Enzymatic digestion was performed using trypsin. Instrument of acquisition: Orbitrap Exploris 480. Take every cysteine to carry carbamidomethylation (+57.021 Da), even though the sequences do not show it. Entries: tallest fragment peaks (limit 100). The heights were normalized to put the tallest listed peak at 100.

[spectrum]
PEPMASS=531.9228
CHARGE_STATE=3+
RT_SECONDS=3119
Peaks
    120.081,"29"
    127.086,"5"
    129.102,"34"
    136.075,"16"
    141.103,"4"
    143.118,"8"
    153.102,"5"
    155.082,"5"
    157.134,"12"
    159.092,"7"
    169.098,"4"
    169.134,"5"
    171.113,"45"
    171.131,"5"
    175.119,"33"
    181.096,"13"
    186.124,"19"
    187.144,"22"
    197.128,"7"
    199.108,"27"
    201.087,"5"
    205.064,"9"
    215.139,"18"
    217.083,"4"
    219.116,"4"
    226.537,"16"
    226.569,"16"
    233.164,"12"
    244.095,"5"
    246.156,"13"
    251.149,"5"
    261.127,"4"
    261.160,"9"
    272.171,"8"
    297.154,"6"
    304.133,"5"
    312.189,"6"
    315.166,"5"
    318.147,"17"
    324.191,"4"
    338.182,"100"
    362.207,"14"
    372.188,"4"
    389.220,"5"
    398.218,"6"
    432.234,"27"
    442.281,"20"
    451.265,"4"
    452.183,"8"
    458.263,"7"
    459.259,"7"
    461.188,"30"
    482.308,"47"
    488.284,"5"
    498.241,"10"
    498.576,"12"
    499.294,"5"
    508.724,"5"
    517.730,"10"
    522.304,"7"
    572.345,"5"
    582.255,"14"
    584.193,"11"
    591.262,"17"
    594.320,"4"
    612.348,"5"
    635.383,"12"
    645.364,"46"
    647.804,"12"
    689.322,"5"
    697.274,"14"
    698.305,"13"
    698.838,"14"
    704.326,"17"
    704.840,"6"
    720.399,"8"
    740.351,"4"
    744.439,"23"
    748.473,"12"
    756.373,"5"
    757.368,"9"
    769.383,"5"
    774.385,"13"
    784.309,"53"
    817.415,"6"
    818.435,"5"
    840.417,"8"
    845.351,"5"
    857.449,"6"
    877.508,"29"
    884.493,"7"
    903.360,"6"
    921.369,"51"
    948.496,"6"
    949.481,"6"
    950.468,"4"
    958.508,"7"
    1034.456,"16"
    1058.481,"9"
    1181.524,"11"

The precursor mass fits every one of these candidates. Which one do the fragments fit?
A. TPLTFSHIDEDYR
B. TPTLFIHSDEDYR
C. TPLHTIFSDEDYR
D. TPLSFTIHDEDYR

TPTLFIHSDEDYR, labeled B. b and y ion matches: 10 for A, 13 for B, 7 for C and 6 for D.

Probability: 99%
Peaks accounted for:
imm(F): 120.081
imm(Y): 136.075
a2: 171.113
y1: 175.119
b2-18: 181.096
b2: 199.108
internal PTL: 312.189
y2: 338.182
internal TLF: 362.207
internal FIH: 398.218
y7-18(2+): 452.183
internal PTLF: 459.259
y7(2+): 461.188
y12(3+): 498.241
y12(3+)+i: 498.576
y8-18(2+): 508.724
y8(2+): 517.730
internal PTLFI: 572.345
y4: 582.255
y9(2+): 591.262
y10(2+): 647.804
y11-18(2+): 689.322
y5: 697.274
y6: 784.309
y7-18: 903.360
y7: 921.369
y8: 1034.456
y9: 1181.524
Likely interfering peptide: M[Oxidation]LKEEGIENVWAR (3+), giving y2 246.156, b2 261.127, b3 389.220, y3 432.234, b6 704.326, y6 774.385, b7 817.415